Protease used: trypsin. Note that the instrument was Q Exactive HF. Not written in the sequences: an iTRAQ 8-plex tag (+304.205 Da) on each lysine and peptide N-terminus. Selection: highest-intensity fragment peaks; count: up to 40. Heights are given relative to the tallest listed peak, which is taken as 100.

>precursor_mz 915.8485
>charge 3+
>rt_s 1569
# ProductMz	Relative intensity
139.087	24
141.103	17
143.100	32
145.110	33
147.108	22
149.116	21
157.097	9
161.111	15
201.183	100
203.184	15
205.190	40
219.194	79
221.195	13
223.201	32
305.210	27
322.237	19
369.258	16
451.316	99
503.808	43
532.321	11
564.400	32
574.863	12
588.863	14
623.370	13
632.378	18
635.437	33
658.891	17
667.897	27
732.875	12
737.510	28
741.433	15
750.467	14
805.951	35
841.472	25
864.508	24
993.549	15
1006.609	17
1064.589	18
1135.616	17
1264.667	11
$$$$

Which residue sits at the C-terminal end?
Lysine (K).

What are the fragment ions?
whole tag at 305.21; b1++ at 369.26; y1 at 451.32; b4++ at 503.81; b5++ at 532.32; y2 at 564.40; b6++ at 588.86; b7-H2O++ at 623.37; b7++ at 632.38; y3 at 635.44; b8-H2O++ at 658.89; b8++ at 667.90; y11-H2O++ at 732.88; b1 at 737.51; b9++ at 741.43; y4 at 750.47; b10++ at 805.95; b11++ at 841.47; y5 at 864.51; y6 at 993.55; b4 at 1006.61; y7 at 1064.59; y8 at 1135.62; y9 at 1264.67

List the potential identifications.
KGPDGLSAFEAAENDAIK
Certainty: 90%

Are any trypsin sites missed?
Yes, 1: after K1.